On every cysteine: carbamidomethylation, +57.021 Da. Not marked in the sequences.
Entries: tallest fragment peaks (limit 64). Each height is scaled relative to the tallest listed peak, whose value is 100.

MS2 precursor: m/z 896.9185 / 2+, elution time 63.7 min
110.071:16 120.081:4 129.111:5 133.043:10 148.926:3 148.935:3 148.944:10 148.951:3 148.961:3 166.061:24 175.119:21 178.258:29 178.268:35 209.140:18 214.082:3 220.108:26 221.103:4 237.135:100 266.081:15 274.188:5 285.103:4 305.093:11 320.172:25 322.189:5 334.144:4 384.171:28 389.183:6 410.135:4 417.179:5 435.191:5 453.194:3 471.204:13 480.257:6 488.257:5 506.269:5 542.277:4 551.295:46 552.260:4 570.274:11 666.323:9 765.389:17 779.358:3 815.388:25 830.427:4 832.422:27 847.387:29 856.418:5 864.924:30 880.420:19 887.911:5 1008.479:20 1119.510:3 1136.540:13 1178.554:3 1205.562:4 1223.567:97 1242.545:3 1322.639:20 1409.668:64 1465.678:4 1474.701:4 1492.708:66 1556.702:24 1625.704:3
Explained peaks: imm(H) (110.071), imm(F) (120.081), y1 (175.119), a2 (209.140), b2 (237.135), int HM[Oxidation] (285.103), b3-64 (320.172), int M[Oxidation]SV (334.144), b3 (384.171), b4-18 (453.194), b4 (471.204), y4 (480.257), a5 (542.277), y5 (551.295), b5-18 (552.260), b5 (570.274), y6 (666.323), y7 (765.389), y15-64^2+ (815.388), y15^2+ (847.387), precursor-64^2+ (864.924), y8 (880.420), precursor-18^2+ (887.911), y9 (1008.479), y10-17 (1119.510), y10 (1136.540), b11-64 (1178.554), y11-18 (1205.562), y11 (1223.567), b11 (1242.545), y12 (1322.639), y13 (1409.668), y14-64 (1492.708), y14 (1556.702)
Interpretation: VHM[Oxidation]SVSQQDVDASFAR
How sure: 99%
Mods: oxidation on M3
Theoretical neutral mass: 1791.8210 Da
Precursor mass error: +0.8 ppm
Species: Rhizobium etli
Neutral mass: 1791.822 Da

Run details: The sample comes from Rhizobium etli CFN 42. Sample conditions: strain: CFN42; material: free-living cells; setting: free-living culture; time: 6 h growth; medium: minimal medium with ammonium chloride and succinate. Digested with trypsin. Spectra were recorded on LTQ using HCD fragmentation.